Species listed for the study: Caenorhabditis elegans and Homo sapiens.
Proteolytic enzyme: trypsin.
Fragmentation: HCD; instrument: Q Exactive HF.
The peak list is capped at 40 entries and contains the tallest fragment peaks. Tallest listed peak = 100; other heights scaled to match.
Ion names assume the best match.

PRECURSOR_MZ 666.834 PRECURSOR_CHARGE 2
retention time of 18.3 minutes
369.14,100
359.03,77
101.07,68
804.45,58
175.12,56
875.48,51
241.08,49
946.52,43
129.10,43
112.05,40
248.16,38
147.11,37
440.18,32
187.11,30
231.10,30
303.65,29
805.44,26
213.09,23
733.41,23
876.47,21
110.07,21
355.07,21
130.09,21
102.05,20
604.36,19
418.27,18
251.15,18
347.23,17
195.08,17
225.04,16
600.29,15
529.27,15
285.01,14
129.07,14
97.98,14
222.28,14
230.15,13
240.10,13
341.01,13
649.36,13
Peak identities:
b3-H2O	369.14
Imm-Q	101.07
y7	804.45
y8	875.48
b2-H2O	241.08
y9	946.52
y1-H2O	129.10
y2	248.16
y1	147.11
b4-H2O	440.18
a2	231.10
y6	733.41
y1-NH3	130.09
a1	102.05
y5	604.36
y4	418.27
y3	347.23
y10-NH3^2	529.27
y2-H2O	230.15
Top hit: EEQAAAEK[+58.0055]AVTK (75%)
Precursor neutral mass: 1331.653 Da